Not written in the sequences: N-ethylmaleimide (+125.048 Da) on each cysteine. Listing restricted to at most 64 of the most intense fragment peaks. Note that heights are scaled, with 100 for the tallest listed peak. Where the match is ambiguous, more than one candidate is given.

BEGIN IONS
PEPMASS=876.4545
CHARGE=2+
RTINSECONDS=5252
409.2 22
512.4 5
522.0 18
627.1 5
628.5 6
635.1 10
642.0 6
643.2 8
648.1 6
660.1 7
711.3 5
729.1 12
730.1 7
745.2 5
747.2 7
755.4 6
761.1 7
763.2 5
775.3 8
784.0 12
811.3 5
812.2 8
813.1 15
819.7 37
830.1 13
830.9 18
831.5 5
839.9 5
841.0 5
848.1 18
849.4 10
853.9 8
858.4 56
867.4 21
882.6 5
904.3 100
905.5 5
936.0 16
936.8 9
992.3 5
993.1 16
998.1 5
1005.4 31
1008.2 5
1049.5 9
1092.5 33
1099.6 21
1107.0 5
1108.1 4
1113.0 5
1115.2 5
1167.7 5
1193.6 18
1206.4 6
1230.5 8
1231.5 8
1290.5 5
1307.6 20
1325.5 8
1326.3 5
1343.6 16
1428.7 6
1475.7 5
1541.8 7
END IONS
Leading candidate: LAMENTSTPTALIFSR
Est. probability: 0.99
PTMs: none; Precursor error: +1.2 ppm; Order not fixed by the main ion series: A2-E4, P9-A11, F14-R16
What each peak is:
mz,ion
409.2,y3
522.0,y4
635.1,y5
904.3,y8
1005.4,y9
1092.5,y10
1193.6,y11
1307.6,y12
819.7,y15²⁺
660.1,b6
747.2,b7
848.1,b8
1230.5,b12
1343.6,b13
1290.5,y12-NH3
775.3,y14-H2O²⁺
643.2,b6-NH3
729.1,b7-H2O
830.1,b8-H2O
1099.6,b11-H2O
1325.5,b13-H2O
867.4,precursor-H2O²⁺
905.5,y8 iso1

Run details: Proteolysis was carried out with trypsin. Data were collected with CID fragmentation on Orbitrap Fusion Lumos. Fragments were measured at unit resolution, so match them within 0.5 m/z.